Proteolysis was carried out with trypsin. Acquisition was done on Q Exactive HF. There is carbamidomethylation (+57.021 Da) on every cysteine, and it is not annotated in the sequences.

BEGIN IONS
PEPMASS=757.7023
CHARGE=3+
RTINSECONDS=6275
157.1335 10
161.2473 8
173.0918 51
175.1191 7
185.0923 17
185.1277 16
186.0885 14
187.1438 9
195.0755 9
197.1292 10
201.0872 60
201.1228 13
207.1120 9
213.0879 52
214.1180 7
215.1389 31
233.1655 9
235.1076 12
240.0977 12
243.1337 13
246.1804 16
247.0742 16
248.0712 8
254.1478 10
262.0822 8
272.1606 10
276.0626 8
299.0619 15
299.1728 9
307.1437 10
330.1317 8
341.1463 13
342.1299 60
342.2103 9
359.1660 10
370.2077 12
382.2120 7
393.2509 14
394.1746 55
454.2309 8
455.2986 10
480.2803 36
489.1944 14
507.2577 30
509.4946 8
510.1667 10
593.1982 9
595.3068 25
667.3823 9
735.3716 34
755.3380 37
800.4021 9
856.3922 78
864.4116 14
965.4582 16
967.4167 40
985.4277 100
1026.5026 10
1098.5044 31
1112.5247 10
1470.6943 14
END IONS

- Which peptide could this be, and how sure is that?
  LAQGITTPDEFIETCDSFVK (confidence 99%)

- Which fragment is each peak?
  y2 = 246.1804, y3 = 393.2509, y3^2 = 197.1292, y4 = 480.2803, y5 = 595.3068, y6 = 755.3380, y7 = 856.3922, y8 = 985.4277, y9 = 1098.5044, b2 = 185.1277, b4 = 370.2077, b10 = 1026.5026, y8-18 = 967.4167, b7-18 = 667.3823, a2 = 157.1335, a4 = 342.2103, int(GIT-18) = 254.1478, int(GIT) = 272.1606, int(QGI) = 299.1728, int(PDE) = 342.1299, int(PDEF) = 489.1944, int(CDSF) = 510.1667

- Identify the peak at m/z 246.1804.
  You are looking at y2 at m/z 246.1804, which corresponds to the last 2 residues (VK), charge 1+.